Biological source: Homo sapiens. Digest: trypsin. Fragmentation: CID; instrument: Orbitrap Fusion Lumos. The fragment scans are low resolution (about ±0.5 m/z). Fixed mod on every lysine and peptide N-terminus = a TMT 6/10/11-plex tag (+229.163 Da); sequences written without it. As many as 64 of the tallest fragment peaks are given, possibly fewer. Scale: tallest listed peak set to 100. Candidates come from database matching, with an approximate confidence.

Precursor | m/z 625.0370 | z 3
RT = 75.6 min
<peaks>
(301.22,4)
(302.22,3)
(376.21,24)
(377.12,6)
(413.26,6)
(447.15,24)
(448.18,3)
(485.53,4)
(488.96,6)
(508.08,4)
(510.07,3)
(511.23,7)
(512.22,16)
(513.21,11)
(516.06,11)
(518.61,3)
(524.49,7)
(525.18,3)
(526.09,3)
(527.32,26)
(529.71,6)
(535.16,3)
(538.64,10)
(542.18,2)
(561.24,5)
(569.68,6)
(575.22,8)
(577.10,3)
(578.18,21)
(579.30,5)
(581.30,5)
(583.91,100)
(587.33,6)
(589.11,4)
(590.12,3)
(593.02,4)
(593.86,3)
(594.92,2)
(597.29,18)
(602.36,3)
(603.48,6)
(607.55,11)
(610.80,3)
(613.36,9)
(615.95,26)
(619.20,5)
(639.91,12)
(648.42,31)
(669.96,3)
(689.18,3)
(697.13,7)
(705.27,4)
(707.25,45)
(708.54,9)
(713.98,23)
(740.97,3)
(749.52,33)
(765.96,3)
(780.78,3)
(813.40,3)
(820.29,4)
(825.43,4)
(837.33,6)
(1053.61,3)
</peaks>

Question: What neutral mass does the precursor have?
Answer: Mass (neutral) 1872.089 Da, computed as (m/z − 1.00728) × 3.

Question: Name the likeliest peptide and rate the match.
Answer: ALVIAQNNIEMAK
Reliability: 99%

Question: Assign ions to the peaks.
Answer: 301.22 b_1, 376.21 y_1, 377.12 y_1+i, 447.15 y_2, 448.18 y_2+i, 527.32 b_8(2+), 561.24 y_3-NH3, 578.18 y_3, 579.30 y_3+i, 583.91 b_9(2+), 648.42 b_10(2+), 707.25 y_4, 713.98 b_11(2+), 749.52 b_12(2+), 820.29 y_5, 825.43 b_6, 1053.61 b_8

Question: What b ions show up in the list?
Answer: b1, b6, b8, b9, b10, b11 and b12.

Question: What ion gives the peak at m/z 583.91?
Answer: Ion: b_9(2+). m/z: 583.91. Corresponds to the first 9 residues (ALVIAQNNI), charge 2+.

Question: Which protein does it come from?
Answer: E3 ubiquitin-protein ligase CBL (CBL, P22681), residues 877 to 889.

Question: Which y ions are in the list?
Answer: y1, y2, y3, y4 and y5.